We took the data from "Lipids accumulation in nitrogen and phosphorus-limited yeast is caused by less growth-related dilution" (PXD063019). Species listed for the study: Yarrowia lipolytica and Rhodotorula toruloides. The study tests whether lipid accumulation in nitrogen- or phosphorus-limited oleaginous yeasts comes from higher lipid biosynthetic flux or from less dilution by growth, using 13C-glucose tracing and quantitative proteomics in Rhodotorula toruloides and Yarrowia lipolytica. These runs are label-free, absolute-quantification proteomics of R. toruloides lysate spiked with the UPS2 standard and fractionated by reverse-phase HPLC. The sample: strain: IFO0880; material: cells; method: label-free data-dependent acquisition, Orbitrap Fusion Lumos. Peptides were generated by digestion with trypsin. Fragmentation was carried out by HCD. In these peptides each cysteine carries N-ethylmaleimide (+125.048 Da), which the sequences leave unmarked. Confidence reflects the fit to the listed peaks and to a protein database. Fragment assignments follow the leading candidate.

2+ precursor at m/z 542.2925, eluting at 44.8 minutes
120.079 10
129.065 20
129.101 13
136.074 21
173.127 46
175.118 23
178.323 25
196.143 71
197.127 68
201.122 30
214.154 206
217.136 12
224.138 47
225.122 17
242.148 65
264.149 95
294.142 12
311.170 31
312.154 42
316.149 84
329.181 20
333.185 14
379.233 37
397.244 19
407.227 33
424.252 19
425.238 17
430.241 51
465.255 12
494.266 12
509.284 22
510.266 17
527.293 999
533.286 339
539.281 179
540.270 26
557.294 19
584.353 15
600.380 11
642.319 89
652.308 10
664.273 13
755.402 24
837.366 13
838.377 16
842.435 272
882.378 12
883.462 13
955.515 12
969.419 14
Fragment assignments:
175.118,y1
333.185,y3
430.241,y4
527.293,y5
264.149,y5²⁺
642.319,y6
755.402,y7
842.435,y8
955.515,y9
242.148,b2
329.181,b3
557.294,b5
509.284,y5-H2O
510.266,y5-NH3
224.138,b2-H2O
225.122,b2-NH3
311.170,b3-H2O
312.154,b3-NH3
424.252,b4-H2O
425.238,b4-NH3
539.281,b5-H2O
540.270,b5-NH3
214.154,a2
533.286,precursor-H2O²⁺
173.127,IS-CO internal
201.122,IS internal
316.149,SLD internal
Possible sequences:
1. QISLDPPGTR | 99%
Mods: none; Molecular formula: C46H78N14O16; Theoretical neutral mass: 1082.5720 Da; Backbone bonds with an ion: 8 of 9; Protein: FHA domain-containing protein (FGENESH: predicted gene_13.219, A0A0K3CNH3); Location: 100-109; Organism: Rhodotorula toruloides